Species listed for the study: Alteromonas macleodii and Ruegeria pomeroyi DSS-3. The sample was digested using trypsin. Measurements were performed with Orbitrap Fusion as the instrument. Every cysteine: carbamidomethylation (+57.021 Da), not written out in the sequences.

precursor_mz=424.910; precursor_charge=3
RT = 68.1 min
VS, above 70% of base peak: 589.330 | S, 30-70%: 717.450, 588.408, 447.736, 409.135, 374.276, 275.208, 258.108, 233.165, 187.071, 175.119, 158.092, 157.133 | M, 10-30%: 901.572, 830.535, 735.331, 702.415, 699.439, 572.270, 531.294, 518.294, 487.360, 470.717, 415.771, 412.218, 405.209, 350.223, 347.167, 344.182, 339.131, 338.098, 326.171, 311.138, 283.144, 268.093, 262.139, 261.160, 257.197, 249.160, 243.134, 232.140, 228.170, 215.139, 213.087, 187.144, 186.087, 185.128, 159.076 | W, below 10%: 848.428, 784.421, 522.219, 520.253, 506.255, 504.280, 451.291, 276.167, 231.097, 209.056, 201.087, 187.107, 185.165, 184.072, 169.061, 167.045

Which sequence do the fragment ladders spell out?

With a charge of 3+, the precursor at m/z 424.910 amounts to 1271.708 Da as a neutral molecule.

y series, read from the C-terminus, beginning at water plus a proton (19.018):
y2 275.208: +256.190 = perhaps K + K
y3 374.276: +99.068 = V
y4 487.360: +113.084 = L/I
y5 588.408: +101.048 = T
y6 717.450: +129.042 = E
y7 830.535: +113.085 = L/I
y8 901.572: +71.037 = A
Delta mass, final y ion to intact peptide (MH+): 371.14 = an unread stretch

The steps fix (371.14 Da)ALETLV(256.190 Da), where a mass stands for residues that they leave open. I and L are not distinguished.

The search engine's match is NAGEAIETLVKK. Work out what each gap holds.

NAGE weighs 371.144, for the gap of 371.14.
KK weighs 256.190, for the gap of 256.190.
Its calculated mass is 1271.709 Da, and the precursor gives 1271.708.

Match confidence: very high, 99%
Peak annotations:
- a2, 158.092
- b2-NH3, 169.061
- b2, 186.087
- y2-H2O, 257.197
- internal AGE, 258.108
- y2, 275.208
- internal IET-H2O, 326.171
- internal IET, 344.182
- y6-H2O(2+), 350.223
- y3, 374.276
- y7(2+), 415.771
- y8(2+), 451.291
- y4, 487.360
- y5, 588.408
- y6-H2O, 699.439
- y6, 717.450
- y7, 830.535
- y8, 901.572